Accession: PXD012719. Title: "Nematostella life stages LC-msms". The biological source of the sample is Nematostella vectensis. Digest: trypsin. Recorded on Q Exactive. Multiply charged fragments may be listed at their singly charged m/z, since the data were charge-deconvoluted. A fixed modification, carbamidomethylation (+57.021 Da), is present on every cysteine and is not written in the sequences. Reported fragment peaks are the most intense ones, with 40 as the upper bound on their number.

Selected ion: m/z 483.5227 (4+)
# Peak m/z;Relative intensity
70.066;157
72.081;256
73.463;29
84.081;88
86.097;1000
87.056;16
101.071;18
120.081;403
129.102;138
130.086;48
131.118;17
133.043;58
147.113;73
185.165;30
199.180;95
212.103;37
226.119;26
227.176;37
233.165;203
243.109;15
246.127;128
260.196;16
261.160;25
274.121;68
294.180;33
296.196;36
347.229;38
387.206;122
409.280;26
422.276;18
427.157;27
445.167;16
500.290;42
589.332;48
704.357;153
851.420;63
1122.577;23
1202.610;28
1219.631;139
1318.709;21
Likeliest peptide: LLCIIVPNKEDVDKFK 99%
Elemental formula: C88H147N21O25S | Calculated mass: 1930.0598 Da | Matched intensity: 79% | Bond coverage: 9 of 15 | Species: Nematostella vectensis | Observed mass: 1930.062 Da | Residues whose order the peaks leave open: N8-D13
Peak annotations:
y1 +K: 147.11
y2 +F: 294.18
y3 +K: 422.28
y9: 1122.58
y10 +P: 1219.63
y11 +V: 1318.71
b2 +LL: 227.18
b3 +C: 387.21
b4 +I: 500.29
y1-H2O: 129.10
y1-NH3: 130.09
y10-NH3: 1202.61
a2: 199.18
int. PN: 212.10
int. LC-CO: 246.13
int. LC: 274.12
imm P: 70.07
imm V: 72.08
imm K-NH3: 84.08
imm L/I: 86.10
imm N: 87.06
imm F: 120.08
imm C(cam): 133.04